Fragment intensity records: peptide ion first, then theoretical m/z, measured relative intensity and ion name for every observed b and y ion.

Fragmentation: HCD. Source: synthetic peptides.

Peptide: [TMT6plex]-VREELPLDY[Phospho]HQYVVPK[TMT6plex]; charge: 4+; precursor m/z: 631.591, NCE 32
237.168|90 [y2^2], 372.216|50 [b4^2], 376.276|90 [y1], 428.758|60 [b5^2], 473.328|999 [y2]
477.285|10 [b6^2], 521.259|80 [b10^3], 533.827|20 [b7^2], 563.945|749 [b11^3], 572.397|230 [y3]
591.340|240 [b8^2], 618.299|569 [b12^3], 651.322|360 [b13^3], 671.465|120 [y4], 671.842|50 [y8^2]
684.345|80 [b14^3], 712.855|40 [b9^2], 781.384|110 [b10^2], 834.529|80 [y5], 845.414|40 [b11^2]
856.509|10 [b5], 926.945|20 [b12^2], 976.479|30 [b13^2]

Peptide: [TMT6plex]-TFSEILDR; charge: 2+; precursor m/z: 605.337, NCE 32
175.119|999 [y1], 290.146|30 [y2], 331.218|170 [b1], 403.230|20 [y3], 478.286|70 [b2]
516.314|190 [y4], 565.318|70 [b3], 645.357|20 [y5], 694.361|490 [b4], 732.389|60 [y6]
807.445|340 [b5], 879.457|180 [y7], 920.529|140 [b6], 1035.556|579 [b7]

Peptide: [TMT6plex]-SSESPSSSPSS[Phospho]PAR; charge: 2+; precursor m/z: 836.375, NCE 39
175.119|649 [y1], 317.202|240 [b1], 343.209|999 [y3], 404.234|220 [b2], 533.277|659 [b3]
620.309|589 [b4], 804.394|200 [b6], 891.426|190 [b7], 978.458|430 [b8]

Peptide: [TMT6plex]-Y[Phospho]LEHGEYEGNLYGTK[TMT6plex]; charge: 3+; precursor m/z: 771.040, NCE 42
376.276|380 [y1], 426.696|809 [b4^2], 455.207|779 [b5^2], 473.200|280 [b1], 477.323|210 [y2]
519.728|999 [b6^2], 534.345|759 [y3], 586.284|220 [b2], 601.260|180 [b7^2], 665.781|100 [b8^2]
694.292|70 [b9^2], 697.408|450 [y4], 715.327|639 [b3], 751.314|60 [b10^2], 810.492|70 [y5]
852.385|130 [b4], 909.407|60 [b5], 924.535|30 [y6], 981.557|60 [y7], 1038.449|70 [b6]
1110.599|20 [y8], 1201.513|10 [b7], 1273.663|10 [y9], 1330.555|10 [b8]

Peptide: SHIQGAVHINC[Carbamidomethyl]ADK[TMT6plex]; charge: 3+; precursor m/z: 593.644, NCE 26
225.098|290 [b2], 338.182|140 [b3], 376.276|30 [y1], 415.717|120 [b8^2], 418.710|20 [y5^2]
466.241|40 [b4], 472.259|40 [b9^2], 475.252|20 [y6^2], 491.303|40 [y2], 529.281|70 [b10^2]
543.782|50 [y7^2], 562.340|20 [y3], 593.316|999 [y8^2], 594.299|979 [b6], 609.296|20 [b11^2]
644.814|20 [b12^2], 657.345|140 [y10^2], 693.368|20 [b7], 702.328|20 [b13^2], 721.375|160 [y11^2]
722.370|60 [y4], 777.917|390 [y12^2], 830.427|30 [b8], 836.413|130 [y5], 949.497|60 [y6]
1086.556|20 [y7]

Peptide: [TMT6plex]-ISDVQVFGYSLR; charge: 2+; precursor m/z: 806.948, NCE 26
175.119|270 [y1], 343.254|480 [b1], 375.235|40 [y3], 430.286|110 [b2], 538.298|80 [y4]
545.313|999 [b3], 595.320|80 [y5], 644.382|140 [b4], 772.440|190 [b5], 871.509|250 [b6]
969.515|150 [y8], 1018.577|140 [b7], 1068.584|789 [y9], 1075.599|90 [b8], 1183.611|80 [y10]
1238.662|140 [b9], 1270.643|500 [y11]

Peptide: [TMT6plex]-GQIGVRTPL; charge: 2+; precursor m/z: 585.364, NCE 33
229.155|16 [y2], 287.192|3 [b1], 330.202|4 [y3], 415.250|5 [b2], 420.766|21 [b6^2]
471.290|16 [b7^2], 486.303|1 [y4], 519.817|3 [b8^2], 528.334|7 [b3], 585.356|999 [b4]
642.393|4 [y6], 684.424|4 [b5], 755.477|2 [y7], 840.525|1 [b6], 883.536|1 [y8]
941.573|1 [b7]

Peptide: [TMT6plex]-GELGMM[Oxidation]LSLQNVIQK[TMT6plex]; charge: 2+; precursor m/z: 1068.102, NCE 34
287.192|90 [b1], 376.276|999 [y1], 416.234|370 [b2], 504.334|539 [y2], 529.318|270 [b3]
586.340|150 [b4], 617.418|410 [y3], 716.487|110 [y4], 717.380|240 [b5], 830.530|240 [y5]
864.416|80 [b6], 958.588|190 [y6], 977.500|120 [b7], 1064.532|80 [b8], 1071.672|100 [y7]
1158.704|150 [y8], 1177.616|60 [b9], 1271.788|50 [y9], 1305.674|40 [b10], 1419.717|40 [b11]
1549.864|80 [y11]

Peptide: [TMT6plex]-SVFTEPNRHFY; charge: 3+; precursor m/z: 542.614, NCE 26
182.081|50 [y1], 329.150|150 [y2], 416.271|110 [b2], 417.206|360 [y6^2], 466.208|20 [y3]
481.728|10 [y7^2], 532.251|10 [y8^2], 563.339|210 [b3], 580.817|160 [b8^2], 622.310|10 [y4]
649.346|999 [b9^2], 664.387|230 [b4], 722.880|120 [b10^2], 736.353|70 [y5], 793.429|310 [b5]
833.405|569 [y6], 962.448|60 [y7], 1063.496|30 [y8]

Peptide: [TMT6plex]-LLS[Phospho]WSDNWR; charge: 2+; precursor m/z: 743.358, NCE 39
175.119|649 [y1], 343.254|809 [b1], 361.198|220 [y2], 456.338|310 [b2], 475.241|999 [y3]
590.268|90 [y4], 677.300|140 [y5], 863.379|210 [y6]